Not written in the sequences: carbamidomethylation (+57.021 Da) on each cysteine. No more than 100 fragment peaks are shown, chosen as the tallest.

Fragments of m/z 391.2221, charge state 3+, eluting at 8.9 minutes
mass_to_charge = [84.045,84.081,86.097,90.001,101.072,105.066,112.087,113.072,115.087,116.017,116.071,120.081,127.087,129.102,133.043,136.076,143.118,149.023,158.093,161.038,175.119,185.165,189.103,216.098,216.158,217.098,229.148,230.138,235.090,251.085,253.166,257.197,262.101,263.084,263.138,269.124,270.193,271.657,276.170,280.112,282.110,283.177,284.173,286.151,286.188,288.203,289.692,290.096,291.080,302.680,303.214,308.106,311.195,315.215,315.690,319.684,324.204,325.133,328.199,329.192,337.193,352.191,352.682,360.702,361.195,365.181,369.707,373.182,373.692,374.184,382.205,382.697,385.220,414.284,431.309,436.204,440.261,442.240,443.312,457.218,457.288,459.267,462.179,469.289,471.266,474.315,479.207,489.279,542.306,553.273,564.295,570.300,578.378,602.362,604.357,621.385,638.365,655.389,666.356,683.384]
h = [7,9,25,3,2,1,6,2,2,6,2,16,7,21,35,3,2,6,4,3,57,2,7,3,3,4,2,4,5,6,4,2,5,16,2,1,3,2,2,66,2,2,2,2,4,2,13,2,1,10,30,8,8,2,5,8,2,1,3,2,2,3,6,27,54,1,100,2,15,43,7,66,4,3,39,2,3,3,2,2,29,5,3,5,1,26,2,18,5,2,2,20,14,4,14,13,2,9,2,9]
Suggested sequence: LRDGQLVSQR
Estimated probability: 99%
Mods: none | Mass error: -2.1 ppm | Matched intensity: 19% | Cleavages seen: 6 of 9 | From protein: Prolyl hydroxylase EGLN2 (EGLN2, Q96KS0) | Taxon: Homo sapiens
Ions assigned: {"y1": 175.119, "y4": 489.279, "y5": 602.362, "b2": 270.193, "b3": 385.220, "b4": 442.240, "b5": 570.300, "b6": 683.384, "y1-17": 158.093, "y2-17": 286.151, "y3-17": 373.182, "y4-18": 471.266, "b2-17": 253.166, "b2-17^2": 127.087, "b5-17": 553.273, "b6-17": 666.356, "a5": 542.306, "a6": 655.389, "imm. Q-17": 84.045, "imm. L/I": 86.097, "imm. Q": 101.072, "imm. R-17": 112.087}

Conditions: The material is from Homo sapiens. Conditions of this sample: material: cell lysate GST pull-down; extract: GST affinity purification, tryptic peptides. Protease used: trypsin. Measured on Q Exactive (HCD).